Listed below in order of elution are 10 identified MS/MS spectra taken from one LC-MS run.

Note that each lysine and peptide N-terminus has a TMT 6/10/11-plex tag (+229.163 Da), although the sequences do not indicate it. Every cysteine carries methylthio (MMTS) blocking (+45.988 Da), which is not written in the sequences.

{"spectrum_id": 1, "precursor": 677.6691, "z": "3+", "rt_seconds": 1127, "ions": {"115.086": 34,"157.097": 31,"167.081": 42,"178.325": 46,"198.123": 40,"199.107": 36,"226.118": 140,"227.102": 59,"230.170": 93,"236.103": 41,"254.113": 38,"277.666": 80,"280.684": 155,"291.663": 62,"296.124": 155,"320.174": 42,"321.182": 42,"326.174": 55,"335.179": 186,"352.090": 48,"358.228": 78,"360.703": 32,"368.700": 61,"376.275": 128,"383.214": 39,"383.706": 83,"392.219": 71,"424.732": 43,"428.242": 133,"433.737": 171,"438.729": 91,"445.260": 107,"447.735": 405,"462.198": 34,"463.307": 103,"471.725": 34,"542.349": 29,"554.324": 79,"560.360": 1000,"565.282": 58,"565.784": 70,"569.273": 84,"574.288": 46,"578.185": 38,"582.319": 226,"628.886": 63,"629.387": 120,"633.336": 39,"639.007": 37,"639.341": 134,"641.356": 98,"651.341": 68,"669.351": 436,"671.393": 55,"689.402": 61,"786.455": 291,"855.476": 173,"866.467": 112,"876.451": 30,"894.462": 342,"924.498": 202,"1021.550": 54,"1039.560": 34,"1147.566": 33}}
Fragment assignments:
y_1+	376.275
y_2+	463.307
y_3+	560.360
y_3++	280.684
y_4+	689.402
y_5+	786.455
y_8++	569.273
b_1+	358.228
b_2+	445.260
b_3+	582.319
b_3++	291.663
b_4+	669.351
b_4++	335.179
b_5++	383.706
b_6+	894.462
b_6++	447.735
y_3-H2O+	542.349
y_4-H2O+	671.393
y_6-H3PO4+	855.476
y_8-H3PO4+	1039.560
b_4-H2O+	651.341
b_4-H2O++	326.174
b_6-H2O+	876.451
b_6-H2O++	438.729
b_9-H3PO4+	1147.566
b_9-H3PO4++	574.288
a_3+	554.324
a_4+	641.356
a_6+	866.467
int PQ-CO	198.123
int PE-CO	199.107
int PQ	226.118
int PE	227.102
int PSS(ph)	352.090
int PSS(ph)PE	578.185
cleaved tag	230.170
Likeliest peptide: QSHSPQPSS(ph)PEPSK
Certainty: good, 90%
Other contenders: QSHSPQPS(ph)SPEPSK (speculative, 10%)
The site of the modification is ambiguous.
Elemental formula: C78[13C]8H138N21[15N]2O31P; Matched intensity: 72%; Backbone bonds with an ion: 11 of 13; Source protein: Junctophilin-1 (Jph1, Q9ET80); Order not fixed by the main ion series: P7-S9

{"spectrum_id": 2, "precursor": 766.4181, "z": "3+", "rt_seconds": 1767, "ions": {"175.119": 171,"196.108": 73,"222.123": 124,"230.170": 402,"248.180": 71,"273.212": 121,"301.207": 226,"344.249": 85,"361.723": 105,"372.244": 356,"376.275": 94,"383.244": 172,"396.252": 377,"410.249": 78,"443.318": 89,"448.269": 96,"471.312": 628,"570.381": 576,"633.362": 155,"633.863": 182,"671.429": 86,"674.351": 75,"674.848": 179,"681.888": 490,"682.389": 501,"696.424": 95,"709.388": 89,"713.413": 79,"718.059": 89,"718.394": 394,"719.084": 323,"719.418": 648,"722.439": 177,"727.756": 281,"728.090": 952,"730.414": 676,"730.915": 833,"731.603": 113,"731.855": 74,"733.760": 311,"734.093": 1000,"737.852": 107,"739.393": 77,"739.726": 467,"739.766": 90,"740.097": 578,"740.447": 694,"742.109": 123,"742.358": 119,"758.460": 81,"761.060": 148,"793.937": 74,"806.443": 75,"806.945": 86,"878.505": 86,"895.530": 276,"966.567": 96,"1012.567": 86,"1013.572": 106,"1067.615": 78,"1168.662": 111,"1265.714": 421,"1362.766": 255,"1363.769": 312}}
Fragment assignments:
y_1+	175.119
y_5+	895.530
y_5++	448.269
y_6+	966.567
y_7+	1067.615
y_8+	1168.662
y_9+	1265.714
y_9++	633.362
y_10+	1362.766
y_10++	681.888
y_11++	730.414
b_1+	301.207
b_2+	372.244
b_3+	471.312
b_4+	570.381
b_5+	671.429
y_5-NH3+	878.505
b_6-H3PO4+	740.447
a_1+	273.212
a_2+	344.249
a_3+	443.318
precursor-H3PO4+++	733.760
cleaved tag	230.170
y_9++ 13C	633.863
y_10++ 13C	682.389
y_11++ 13C	730.915
y_10+ 13C	1363.769
Likeliest peptide: AAVVTS(ph)PPPTTAPHKER
Certainty: firm, 98%
Elemental formula: C93[13C]8H168N25[15N]2O31P; Matched intensity: 51%; Backbone bonds with an ion: 13 of 16; Source protein: Alpha-adducin (Add1, Q9QYC0); Order not fixed by the main ion series: P13-E16

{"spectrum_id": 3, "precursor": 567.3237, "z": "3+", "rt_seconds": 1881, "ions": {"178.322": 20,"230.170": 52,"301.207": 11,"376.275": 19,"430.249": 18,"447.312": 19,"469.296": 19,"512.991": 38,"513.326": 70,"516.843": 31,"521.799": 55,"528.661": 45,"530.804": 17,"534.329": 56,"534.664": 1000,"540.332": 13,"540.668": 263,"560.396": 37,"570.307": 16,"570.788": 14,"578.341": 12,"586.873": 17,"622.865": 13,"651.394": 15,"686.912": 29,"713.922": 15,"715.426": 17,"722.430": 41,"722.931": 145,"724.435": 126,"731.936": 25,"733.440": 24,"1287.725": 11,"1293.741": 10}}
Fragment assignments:
y_1+	376.275
y_2+	447.312
y_3+	560.396
y_5++	516.843
b_1+	301.207
b_2+	430.249
b_6++	570.788
y_7-H3PO4++	586.873
y_8-H3PO4++	651.394
b_4-H3PO4+	570.307
b_6-H3PO4++	521.799
b_7-H3PO4++	578.341
precursor-H3PO4+++	534.664
cleaved tag	230.170
Likeliest peptide: AEAS(ph)KDIAK
Certainty: firm, 99%
Elemental formula: C63[13C]12H130N14[15N]3O24P; Matched intensity: 57%; Backbone bonds with an ion: 6 of 8; Source protein: Titin (Ttn, A2ASS6); Order not fixed by the main ion series: A3-S4, K5-D6

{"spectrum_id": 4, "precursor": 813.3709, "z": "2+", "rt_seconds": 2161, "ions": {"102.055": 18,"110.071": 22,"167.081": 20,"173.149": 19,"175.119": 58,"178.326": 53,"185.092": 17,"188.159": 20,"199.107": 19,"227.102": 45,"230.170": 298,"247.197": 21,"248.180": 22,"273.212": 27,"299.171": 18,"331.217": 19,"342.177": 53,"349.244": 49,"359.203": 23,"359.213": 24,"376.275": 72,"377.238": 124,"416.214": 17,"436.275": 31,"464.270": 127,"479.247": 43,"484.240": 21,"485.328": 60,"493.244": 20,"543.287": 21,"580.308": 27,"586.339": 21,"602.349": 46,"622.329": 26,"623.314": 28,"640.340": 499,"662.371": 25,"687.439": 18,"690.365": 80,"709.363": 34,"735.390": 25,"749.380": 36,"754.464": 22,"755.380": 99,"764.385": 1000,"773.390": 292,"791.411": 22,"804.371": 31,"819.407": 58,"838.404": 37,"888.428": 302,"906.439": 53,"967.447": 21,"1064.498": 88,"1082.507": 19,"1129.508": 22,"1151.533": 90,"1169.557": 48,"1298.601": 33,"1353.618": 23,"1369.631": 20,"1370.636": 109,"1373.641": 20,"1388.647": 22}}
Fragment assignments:
y_1+	175.119
y_3+	359.203
y_5+	543.287
y_6+	640.340
b_1+	377.238
b_2+	464.270
b_4+	690.365
b_5+	819.407
y_3-NH3+	342.177
y_6-H2O+	622.329
y_6-NH3+	623.314
y_7-H3PO4+	709.363
y_8-H3PO4+	838.404
y_9-H3PO4+	967.447
y_10-H3PO4+	1064.498
y_11-H3PO4+	1151.533
b_6-H3PO4+	888.428
b_9-H3PO4+	1169.557
a_1+	349.244
a_2+	436.275
a_4+	662.371
a_5+	791.411
precursor-H3PO4++	764.385
precursor-H2O++	804.371
int SP-H2O	167.081
int SP	185.092
int PE-CO	199.107
int PE	227.102
imm. E	102.055
cleaved tag	230.170
Likeliest peptide: FSPEES(ph)PPSPSR
Certainty: firm, 99%
Elemental formula: C65[13C]4H106N16[15N]O26P; Matched intensity: 70%; Backbone bonds with an ion: 8 of 11; Source protein: Beta-3 adrenergic receptor (Adrb3, P25962); Order not fixed by the main ion series: P3-E4, P8-S9, P10-S11

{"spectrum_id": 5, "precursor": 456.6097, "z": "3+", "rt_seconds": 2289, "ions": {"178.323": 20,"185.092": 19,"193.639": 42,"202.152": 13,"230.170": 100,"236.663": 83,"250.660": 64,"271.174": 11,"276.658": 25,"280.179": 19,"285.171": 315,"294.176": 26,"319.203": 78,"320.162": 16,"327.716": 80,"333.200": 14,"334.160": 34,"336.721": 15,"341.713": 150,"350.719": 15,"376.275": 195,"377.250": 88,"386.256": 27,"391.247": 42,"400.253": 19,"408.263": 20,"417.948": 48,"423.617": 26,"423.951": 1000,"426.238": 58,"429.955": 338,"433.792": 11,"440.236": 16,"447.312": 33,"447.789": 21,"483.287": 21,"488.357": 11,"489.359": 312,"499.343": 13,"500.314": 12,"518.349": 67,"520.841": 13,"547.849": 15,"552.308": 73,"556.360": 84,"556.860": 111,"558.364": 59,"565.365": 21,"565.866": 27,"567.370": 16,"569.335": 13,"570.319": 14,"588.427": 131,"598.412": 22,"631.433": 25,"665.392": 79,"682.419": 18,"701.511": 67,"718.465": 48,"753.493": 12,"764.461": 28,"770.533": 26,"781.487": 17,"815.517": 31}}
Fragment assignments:
y_1+	376.275
y_2+	489.359
y_3+	588.427
y_4+	701.511
b_1++	193.639
b_2+	500.314
b_2++	250.660
b_3++	334.160
b_5++	440.236
y_5-H3PO4+	770.533
b_2-NH3+	483.287
b_3-H3PO4+	569.335
b_3-H3PO4++	285.171
b_4-H3PO4+	682.419
b_4-H3PO4++	341.713
b_5-H3PO4+	781.487
b_5-H3PO4++	391.247
b_6-H3PO4++	447.789
precursor-H3PO4+++	423.951
cleaved tag	230.170
Likeliest peptide: RNS(ph)LVLK
Certainty: firm, 99%
Elemental formula: C52[13C]8H109N14[15N]2O17P; Matched intensity: 58%; Backbone bonds with an ion: 6 of 6; Source protein: Myotubularin-related protein 10 (Mtmr10, Q7TPM9); Order not fixed by the main ion series: none

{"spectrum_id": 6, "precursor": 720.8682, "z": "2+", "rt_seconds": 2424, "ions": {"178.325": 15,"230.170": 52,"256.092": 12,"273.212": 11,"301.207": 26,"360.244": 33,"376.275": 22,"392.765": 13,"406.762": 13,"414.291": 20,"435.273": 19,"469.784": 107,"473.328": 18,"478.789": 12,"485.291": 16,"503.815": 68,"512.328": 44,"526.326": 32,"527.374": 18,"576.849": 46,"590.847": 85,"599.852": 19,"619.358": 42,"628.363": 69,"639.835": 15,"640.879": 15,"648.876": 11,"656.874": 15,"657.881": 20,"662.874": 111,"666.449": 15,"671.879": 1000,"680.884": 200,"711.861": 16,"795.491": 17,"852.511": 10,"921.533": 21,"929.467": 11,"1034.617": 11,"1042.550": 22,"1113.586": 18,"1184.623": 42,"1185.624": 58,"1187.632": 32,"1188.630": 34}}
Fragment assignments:
b_1+	301.207
b_2+	414.291
b_3+	527.374
b_5++	406.762
b_6++	435.273
b_9++	639.835
y_9-H3PO4+	929.467
y_10-H3PO4+	1042.550
b_4-NH3+	666.449
b_5-NH3+	795.491
b_6-NH3+	852.511
b_7-H3PO4++	469.784
b_8-H3PO4++	526.326
b_9-H3PO4++	590.847
b_10-H3PO4++	619.358
a_1+	273.212
precursor-H3PO4++	671.879
precursor-H2O++	711.861
cleaved tag	230.170
Likeliest peptide: AIIREGS(ph)LEGS
Certainty: firm, 99%
Elemental formula: C55[13C]4H103N15[15N]O23P; Matched intensity: 61%; Backbone bonds with an ion: 6 of 10; Source protein: Nuclear pore complex protein Nup85 (Nup85, Q8R480); Order not fixed by the main ion series: R4-E5, S7-E9, G10-S11

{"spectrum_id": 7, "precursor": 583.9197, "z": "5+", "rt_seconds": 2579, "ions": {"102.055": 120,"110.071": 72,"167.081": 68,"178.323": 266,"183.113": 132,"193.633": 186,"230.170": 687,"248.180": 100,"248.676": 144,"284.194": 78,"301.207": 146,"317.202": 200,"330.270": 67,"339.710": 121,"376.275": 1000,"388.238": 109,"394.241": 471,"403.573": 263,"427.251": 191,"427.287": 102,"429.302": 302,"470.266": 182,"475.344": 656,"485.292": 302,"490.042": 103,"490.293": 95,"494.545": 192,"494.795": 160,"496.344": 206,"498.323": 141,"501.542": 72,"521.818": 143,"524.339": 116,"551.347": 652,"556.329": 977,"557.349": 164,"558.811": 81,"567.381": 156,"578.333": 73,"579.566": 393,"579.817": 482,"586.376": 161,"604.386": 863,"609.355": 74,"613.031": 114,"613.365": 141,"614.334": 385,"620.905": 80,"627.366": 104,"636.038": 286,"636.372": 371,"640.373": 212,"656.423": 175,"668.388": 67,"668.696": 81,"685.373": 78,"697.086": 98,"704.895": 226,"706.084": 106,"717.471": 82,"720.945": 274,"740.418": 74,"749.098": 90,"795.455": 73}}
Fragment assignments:
y_1+	376.275
y_2+	475.344
y_3+	604.386
y_4+	717.471
b_1+	317.202
b_3+	485.292
b_4+	614.334
b_5+	685.373
b_6++	521.818
y_3-H2O+	586.376
y_7-H3PO4++	620.905
y_8-H3PO4++	656.423
y_9-H3PO4++	720.945
b_7-H3PO4++	556.329
b_9-H3PO4++	640.373
b_10-H3PO4++	704.895
b_11-H3PO4++	740.418
int AK	429.302
imm. E	102.055
cleaved tag	230.170
Likeliest peptide: SPAEAKS(ph)PAEAKS(ph)PIEVK
Certainty: firm, 99%
Elemental formula: C112[13C]16H217N25[15N]4O42P2; Matched intensity: 49%; Backbone bonds with an ion: 9 of 17; Source protein: Neurofilament heavy polypeptide (Nefh, P19246); Order not fixed by the main ion series: P2-A3, S7-P14

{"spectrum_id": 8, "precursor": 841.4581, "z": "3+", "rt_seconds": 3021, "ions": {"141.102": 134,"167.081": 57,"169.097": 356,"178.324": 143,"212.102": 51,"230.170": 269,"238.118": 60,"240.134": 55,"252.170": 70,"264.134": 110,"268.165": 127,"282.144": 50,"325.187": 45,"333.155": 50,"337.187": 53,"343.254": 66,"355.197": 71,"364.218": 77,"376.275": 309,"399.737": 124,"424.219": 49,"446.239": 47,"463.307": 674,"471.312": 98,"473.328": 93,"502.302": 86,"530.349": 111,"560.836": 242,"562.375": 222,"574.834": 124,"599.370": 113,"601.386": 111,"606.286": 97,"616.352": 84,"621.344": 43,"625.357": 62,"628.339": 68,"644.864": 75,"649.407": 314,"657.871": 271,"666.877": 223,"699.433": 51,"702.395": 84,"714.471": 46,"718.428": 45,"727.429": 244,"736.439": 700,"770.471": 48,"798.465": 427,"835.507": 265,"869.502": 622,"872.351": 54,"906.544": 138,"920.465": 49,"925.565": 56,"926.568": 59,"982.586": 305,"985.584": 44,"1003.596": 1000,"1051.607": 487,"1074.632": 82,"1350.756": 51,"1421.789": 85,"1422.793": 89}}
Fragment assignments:
y_1+	376.275
y_2+	463.307
y_3+	562.375
y_4+	649.407
y_5+	736.439
y_6+	835.507
y_7+	906.544
y_8+	1003.596
y_8++	502.302
y_9+	1074.632
b_1+	343.254
b_2+	471.312
b_3+	599.370
b_4+	727.429
b_5+	798.465
b_6+	869.502
b_7+	982.586
y_5-H2O+	718.428
y_8-H2O+	985.584
b_8-H3PO4+	1051.607
b_11-H3PO4+	1350.756
b_12-H3PO4+	1421.789
a_4+	699.433
a_5+	770.471
int AP-CO	141.102
int AP	169.097
int APA	240.134
int PAV	268.165
int PAVS	355.197
cleaved tag	230.170
b_12-H3PO4+ 13C	1422.793
Likeliest peptide: LQQQAALS(ph)PTTAPAVSSVSK
Certainty: firm, 99%
Elemental formula: C101[13C]8H187N26[15N]2O37P; Matched intensity: 72%; Backbone bonds with an ion: 16 of 19; Source protein: Transcriptional repressor p66-beta (Gatad2b, Q8VHR5); Order not fixed by the main ion series: S8-T11

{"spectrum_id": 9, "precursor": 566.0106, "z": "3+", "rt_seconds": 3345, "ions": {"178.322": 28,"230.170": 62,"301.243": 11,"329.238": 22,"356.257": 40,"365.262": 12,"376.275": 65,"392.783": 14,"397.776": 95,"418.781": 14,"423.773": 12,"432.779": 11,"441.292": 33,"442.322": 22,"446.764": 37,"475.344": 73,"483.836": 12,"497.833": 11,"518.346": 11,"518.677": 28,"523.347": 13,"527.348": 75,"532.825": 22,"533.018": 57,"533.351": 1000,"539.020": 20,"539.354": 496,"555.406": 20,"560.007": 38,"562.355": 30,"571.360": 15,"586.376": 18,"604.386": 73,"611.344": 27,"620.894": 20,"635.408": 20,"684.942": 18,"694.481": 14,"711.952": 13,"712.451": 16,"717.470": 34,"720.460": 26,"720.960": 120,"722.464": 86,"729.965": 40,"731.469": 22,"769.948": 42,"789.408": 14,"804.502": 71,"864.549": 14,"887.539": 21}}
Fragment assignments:
y_1+	376.275
y_2+	475.344
y_3+	604.386
y_4+	717.470
y_5+	804.502
b_1+	329.238
b_2+	442.322
b_3+	555.406
b_4++	356.257
b_5++	446.764
b_8++	611.344
y_3-H2O+	586.376
y_6-H3PO4+	887.539
y_9-H3PO4++	635.408
b_4-NH3+	694.481
b_5-H3PO4++	397.776
b_6-H3PO4++	441.292
b_7-H3PO4++	497.833
b_8-H3PO4++	562.355
a_1+	301.243
precursor-H3PO4+++	533.351
precursor-H2O+++	560.007
cleaved tag	230.170
Likeliest peptide: VILRT(ph)SLEVK
Certainty: firm, 98%
Elemental formula: C68[13C]8H137N16[15N]2O22P; Matched intensity: 59%; Backbone bonds with an ion: 9 of 9; Source protein: Titin (Ttn, A2ASS6); Order not fixed by the main ion series: none

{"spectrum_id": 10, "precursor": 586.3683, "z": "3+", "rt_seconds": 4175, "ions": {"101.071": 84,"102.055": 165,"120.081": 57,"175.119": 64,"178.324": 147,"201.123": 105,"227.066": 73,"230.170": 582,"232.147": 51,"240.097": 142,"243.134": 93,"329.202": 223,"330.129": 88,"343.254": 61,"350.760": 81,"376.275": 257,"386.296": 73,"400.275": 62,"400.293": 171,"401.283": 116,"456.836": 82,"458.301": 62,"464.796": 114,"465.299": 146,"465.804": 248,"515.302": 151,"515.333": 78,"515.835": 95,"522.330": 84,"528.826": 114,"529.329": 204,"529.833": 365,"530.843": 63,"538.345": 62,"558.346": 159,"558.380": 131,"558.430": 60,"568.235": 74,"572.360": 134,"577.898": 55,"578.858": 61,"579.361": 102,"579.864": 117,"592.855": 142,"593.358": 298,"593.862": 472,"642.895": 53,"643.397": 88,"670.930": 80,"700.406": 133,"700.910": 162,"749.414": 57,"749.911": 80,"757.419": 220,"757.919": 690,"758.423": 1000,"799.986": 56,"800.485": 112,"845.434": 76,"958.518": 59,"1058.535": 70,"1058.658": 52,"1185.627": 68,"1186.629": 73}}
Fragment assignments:
y_1+	175.119
y_7+	845.434
y_8+	958.518
b_2++	350.760
b_3++	400.293
b_4++	456.836
b_6++	577.898
b_8++	670.930
imm. E	102.055
cleaved tag	230.170
Likeliest peptide: KLVILEGELER
Certainty: good, 90%
Elemental formula: C74[13C]8H143N17[15N]2O22; Matched intensity: 15%; Backbone bonds with an ion: 6 of 10; Source protein: Tropomyosin beta chain (Tpm2, P58774); Order not fixed by the main ion series: K1-L2, L5-E6, G7-E8, L9-E10

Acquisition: Species of origin: Mus musculus. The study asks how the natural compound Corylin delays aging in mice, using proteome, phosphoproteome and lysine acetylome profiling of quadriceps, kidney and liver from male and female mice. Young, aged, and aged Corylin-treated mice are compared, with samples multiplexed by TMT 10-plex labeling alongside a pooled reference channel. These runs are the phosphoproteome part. The sample: strain: C57BL/6J; material: quadriceps muscle; extract: TiO2 phosphopeptide enrichment (acetyl-lysine flow-through); sex: female; mixed groups: young, aged, aged + Corylin, pooled reference. Enzyme: trypsin. Mass spectrometer used: Orbitrap Fusion Lumos.